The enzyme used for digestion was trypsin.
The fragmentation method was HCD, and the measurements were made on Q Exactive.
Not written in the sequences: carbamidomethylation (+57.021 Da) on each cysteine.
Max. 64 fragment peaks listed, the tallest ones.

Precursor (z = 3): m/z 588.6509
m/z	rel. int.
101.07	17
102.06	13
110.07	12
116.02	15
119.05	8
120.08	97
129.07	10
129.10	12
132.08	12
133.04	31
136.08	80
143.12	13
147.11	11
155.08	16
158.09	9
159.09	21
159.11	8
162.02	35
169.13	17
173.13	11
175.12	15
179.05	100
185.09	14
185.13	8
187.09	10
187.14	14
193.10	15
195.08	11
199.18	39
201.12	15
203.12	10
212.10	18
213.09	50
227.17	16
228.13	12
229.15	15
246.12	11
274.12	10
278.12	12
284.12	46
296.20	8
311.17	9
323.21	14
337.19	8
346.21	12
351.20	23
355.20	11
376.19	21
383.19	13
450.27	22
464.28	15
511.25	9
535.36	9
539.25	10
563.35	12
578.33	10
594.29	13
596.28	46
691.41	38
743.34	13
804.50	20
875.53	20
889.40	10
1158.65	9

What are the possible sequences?
LPGPVVQIAPDAVQTVC
Reliability: firm, 99%
Runners-up: none

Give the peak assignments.
y1 at 179.05, y2 at 278.12, y8 at 889.40, b5 at 464.28, b6 at 563.35, b7 at 691.41, b8 at 804.50, b9 at 875.53, b12 at 1158.65, a6 at 535.36, immonium Q at 101.07, immonium C(cam) at 133.04

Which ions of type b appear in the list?
b5, b6, b7, b8, b9 and b12.

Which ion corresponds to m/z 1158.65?
The signal at m/z 1158.65 is annotated b12: the first 12 residues (LPGPVVQIAPDA), charge 1+.

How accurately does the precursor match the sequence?
That is an error of +1.2 ppm, since the calculated m/z is 588.6502.